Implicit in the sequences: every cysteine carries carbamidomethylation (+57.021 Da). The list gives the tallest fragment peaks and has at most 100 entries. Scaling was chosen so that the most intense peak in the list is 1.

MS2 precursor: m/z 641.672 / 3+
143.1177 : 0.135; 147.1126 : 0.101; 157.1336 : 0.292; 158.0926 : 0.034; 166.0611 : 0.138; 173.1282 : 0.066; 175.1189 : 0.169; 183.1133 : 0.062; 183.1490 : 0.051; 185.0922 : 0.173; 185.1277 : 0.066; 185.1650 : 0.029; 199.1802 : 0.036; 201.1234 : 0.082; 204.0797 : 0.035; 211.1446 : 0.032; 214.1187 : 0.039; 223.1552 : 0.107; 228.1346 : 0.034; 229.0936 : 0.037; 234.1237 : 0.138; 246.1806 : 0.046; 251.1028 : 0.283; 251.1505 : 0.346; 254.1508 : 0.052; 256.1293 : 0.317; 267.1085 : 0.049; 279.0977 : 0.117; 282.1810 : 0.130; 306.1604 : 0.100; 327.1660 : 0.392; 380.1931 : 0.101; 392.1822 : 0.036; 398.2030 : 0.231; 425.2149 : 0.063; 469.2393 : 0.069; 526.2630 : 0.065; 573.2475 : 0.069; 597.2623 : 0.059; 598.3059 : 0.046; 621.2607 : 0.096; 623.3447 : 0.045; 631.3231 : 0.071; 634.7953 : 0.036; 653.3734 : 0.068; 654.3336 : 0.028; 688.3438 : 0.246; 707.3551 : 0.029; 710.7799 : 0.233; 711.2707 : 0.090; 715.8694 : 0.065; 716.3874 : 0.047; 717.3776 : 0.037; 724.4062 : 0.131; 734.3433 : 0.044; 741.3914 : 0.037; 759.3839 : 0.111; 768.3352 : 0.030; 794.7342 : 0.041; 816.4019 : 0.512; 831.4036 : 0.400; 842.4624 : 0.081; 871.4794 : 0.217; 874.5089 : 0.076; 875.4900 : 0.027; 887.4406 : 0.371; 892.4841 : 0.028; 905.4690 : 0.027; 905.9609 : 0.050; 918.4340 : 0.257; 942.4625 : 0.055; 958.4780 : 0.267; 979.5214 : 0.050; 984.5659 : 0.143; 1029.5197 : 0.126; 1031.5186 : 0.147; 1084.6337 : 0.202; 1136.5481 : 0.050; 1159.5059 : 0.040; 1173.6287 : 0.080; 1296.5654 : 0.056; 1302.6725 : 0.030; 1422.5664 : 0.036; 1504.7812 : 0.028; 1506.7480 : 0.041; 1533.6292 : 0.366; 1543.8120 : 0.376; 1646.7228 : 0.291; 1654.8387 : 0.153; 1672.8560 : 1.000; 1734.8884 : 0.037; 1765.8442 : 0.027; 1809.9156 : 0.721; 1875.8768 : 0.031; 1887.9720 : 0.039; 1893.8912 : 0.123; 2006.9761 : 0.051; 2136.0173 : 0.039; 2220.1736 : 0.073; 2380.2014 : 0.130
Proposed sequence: LHELQEK[Methyl]LSPLGEEMR (90%)
Chemical formula: C83H139N23O27S | Calculated mass: 1921.9931 Da | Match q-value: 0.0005 | Protein: Apolipoprotein A-I (APOA1, P02647) | Position in protein: 158-173 | Observed mass: 1921.994 Da
Interpreted peaks: 158.09 = y1-NH3; 175.12 = y1; 223.16 = a2; 251.15 = b2; 306.16 = y2; 380.19 = b3; 621.26 = y5; 707.36 = y12-NH3++; 715.87 = y12++; 734.34 = y6; 831.40 = y7; 892.48 = b7; 905.47 = y15++; 918.43 = y8; 1031.52 = y9; 1173.63 = y10; 1302.67 = y11; 1543.81 = y13; 1654.84 = y14-H2O; 1672.86 = y14; 1809.92 = y15

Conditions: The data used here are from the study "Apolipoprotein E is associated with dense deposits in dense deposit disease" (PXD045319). The sample under study is from Homo sapiens. The sample: material: laser-microdissected glomeruli (FFPE kidney biopsy); clinical group: C3 glomerulonephritis. Proteins were digested with trypsin.